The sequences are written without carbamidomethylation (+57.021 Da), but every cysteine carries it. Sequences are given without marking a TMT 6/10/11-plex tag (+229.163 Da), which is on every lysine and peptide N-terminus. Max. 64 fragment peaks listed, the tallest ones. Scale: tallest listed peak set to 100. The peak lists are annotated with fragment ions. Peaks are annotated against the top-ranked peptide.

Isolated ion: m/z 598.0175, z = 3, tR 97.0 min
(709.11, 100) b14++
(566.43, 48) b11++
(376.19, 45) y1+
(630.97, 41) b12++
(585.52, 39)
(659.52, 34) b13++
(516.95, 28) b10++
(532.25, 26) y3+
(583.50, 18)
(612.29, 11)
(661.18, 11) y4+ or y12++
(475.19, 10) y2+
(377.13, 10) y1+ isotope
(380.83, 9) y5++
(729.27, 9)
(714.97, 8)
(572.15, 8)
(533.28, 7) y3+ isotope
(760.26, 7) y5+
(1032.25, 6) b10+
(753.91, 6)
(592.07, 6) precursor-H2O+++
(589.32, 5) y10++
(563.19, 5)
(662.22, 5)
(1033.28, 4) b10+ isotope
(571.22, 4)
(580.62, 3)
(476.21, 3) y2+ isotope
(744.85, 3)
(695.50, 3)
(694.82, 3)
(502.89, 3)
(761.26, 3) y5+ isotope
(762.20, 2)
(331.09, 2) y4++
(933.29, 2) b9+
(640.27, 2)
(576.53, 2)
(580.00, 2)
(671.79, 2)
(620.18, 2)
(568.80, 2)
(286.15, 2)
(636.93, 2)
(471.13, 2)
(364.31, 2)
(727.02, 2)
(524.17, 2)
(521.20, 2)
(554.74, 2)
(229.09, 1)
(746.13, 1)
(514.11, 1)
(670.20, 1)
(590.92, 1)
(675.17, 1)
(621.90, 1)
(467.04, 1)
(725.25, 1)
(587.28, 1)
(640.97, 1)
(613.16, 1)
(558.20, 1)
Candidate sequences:
  AGISGFGGGVVEGVK - 0.99
PTMs: only the fixed ones
Calculated mass: 1791.0296 Da
Error: +0.6 ppm
Share of listed intensity explained: 70%
Bond coverage: 7 of 14
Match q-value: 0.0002
Protein: Transmembrane and coiled-coil domains protein 2 (Tmcc2, Q80W04)
Protein's organism: Mus musculus
Neutral mass: 1791.031 Da
Order not fixed by the main ion series: A1-G5, F6-G9

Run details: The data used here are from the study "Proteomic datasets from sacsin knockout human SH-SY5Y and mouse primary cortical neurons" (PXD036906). Sample source (organism): Mus musculus. Cleavage enzyme: trypsin. MS2 fragmentation method: CID. Expect fragment mass errors of up to 0.5 m/z.